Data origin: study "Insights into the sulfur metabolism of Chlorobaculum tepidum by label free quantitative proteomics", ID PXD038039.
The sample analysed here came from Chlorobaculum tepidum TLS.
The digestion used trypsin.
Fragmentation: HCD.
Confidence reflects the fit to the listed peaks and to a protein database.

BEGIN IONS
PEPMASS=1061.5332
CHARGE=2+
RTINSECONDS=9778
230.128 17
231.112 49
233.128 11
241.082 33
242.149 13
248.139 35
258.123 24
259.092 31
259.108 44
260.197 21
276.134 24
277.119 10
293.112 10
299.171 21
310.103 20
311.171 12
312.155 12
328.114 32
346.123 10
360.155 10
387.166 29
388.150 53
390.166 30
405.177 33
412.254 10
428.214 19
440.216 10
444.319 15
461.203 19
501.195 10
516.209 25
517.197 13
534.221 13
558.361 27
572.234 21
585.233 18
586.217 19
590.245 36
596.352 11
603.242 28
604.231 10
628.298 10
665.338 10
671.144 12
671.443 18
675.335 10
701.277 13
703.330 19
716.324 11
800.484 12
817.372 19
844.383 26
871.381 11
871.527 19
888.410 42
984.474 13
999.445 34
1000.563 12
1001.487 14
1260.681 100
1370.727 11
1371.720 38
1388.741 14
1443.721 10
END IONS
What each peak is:
260.197 → y2
444.319 → y4
558.361 → y5
671.443 → y6
800.484 → y7
871.527 → y8
1000.563 → y9
1260.681 → y11
1388.741 → y12
276.134 → b2
405.177 → b3
534.221 → b4
1370.727 → y12-H2O
1371.720 → y12-NH3
258.123 → b2-H2O
259.108 → b2-NH3
387.166 → b3-H2O
388.150 → b3-NH3
516.209 → b4-H2O
517.197 → b4-NH3
603.242 → b5-H2O
604.231 → b5-NH3
716.324 → b6-H2O
844.383 → b7-H2O
248.139 → a2
241.082 → internal EE-H2O
242.149 → internal IQ
259.092 → internal EE
277.119 → internal FE
293.112 → internal YE
299.171 → internal LNA
328.114 → internal EES-H2O
346.123 → internal EES
390.166 → internal PYE
412.254 → internal LNAI
428.214 → internal AELN
461.203 → internal PYEA
590.245 → internal PYEAE
703.330 → internal PYEAEL
Sequence: QFEESIQPYEAELNAIIK
Reliability: 90%
Close rivals: n/a
Mods: none
Elemental formula: C96H148N22O32
Calculated mass: 2121.0630 Da
Matched intensity: 69%
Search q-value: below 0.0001
Residues whose order the peaks leave open: Q1-F2, S5-I6, P8-Y9, A15-I16, I17-K18